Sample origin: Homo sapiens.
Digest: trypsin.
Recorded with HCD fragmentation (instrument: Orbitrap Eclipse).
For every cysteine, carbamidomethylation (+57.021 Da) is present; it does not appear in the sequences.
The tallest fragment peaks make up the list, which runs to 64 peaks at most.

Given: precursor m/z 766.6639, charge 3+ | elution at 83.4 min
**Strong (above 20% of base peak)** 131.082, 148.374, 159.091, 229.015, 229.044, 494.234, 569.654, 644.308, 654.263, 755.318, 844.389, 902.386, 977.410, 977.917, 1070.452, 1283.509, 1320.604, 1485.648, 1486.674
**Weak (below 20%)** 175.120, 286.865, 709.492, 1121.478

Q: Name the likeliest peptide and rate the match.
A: SAWSEDHPVCNLFTCGFDR, 99%

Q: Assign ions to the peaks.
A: Imm-W (159.09) | y7 (902.39) | y6 (755.32) | y16^2 isotope (977.92) | y12 (1485.65) | a2 (131.08) | y4 (494.23) | y16^2 (977.41) | b11 (1283.51) | y5 (654.26) | y17^2 (1070.45) | y1 (175.12)

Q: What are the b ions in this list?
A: b11.

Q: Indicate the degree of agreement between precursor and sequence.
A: Calculation gives m/z 766.6616, hence an error of +3.0 ppm.